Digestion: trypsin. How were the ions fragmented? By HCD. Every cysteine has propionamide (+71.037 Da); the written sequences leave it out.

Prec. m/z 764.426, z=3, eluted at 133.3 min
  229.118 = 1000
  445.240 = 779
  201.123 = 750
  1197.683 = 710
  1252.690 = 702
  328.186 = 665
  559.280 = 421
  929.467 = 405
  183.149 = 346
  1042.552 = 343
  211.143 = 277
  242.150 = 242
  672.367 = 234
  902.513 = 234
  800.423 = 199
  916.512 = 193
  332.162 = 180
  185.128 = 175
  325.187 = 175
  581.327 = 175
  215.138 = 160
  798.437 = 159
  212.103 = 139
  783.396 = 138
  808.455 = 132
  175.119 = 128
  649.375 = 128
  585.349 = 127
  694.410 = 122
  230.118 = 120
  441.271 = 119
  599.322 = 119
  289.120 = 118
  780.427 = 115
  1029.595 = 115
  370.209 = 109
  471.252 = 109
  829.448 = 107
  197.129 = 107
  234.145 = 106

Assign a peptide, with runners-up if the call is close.
DLVLTQGALQPLLEQLNPNSK
ID confidence: 99%

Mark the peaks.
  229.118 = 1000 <b2>
  445.240 = 779 <y4>
  201.123 = 750 <a2>
  1197.683 = 710 <unassigned>
  1252.690 = 702 <y11>
  328.186 = 665 <b3>
  559.280 = 421 <y5>
  929.467 = 405 <y8>
  183.149 = 346 <PL-CO internal>
  1042.552 = 343 <y9>
  211.143 = 277 <PL internal>
  242.150 = 242 <LQ internal>
  672.367 = 234 <y6>
  902.513 = 234 <unassigned>
  800.423 = 199 <y7>
  916.512 = 193 <unassigned>
  332.162 = 180 <unassigned>
  185.128 = 175 <AL internal>
  325.187 = 175 <LNP internal>
  581.327 = 175 <PLLEQ internal>
  215.138 = 160 <LT internal>
  798.437 = 159 <b8>
  212.103 = 139 <NP internal>
  783.396 = 138 <y7-NH3>
  808.455 = 132 <unassigned>
  175.119 = 128 <unassigned>
  649.375 = 128 <unassigned>
  585.349 = 127 <unassigned>
  694.410 = 122 <PLLEQL internal>
  230.118 = 120 <unassigned>
  441.271 = 119 <b4>
  599.322 = 119 <unassigned>
  289.120 = 118 <unassigned>
  780.427 = 115 <b8-H2O>
  1029.595 = 115 <unassigned>
  370.209 = 109 <QGAL internal>
  471.252 = 109 <unassigned>
  829.448 = 107 <unassigned>
  197.129 = 107 <LT-H2O internal>
  234.145 = 106 <y2>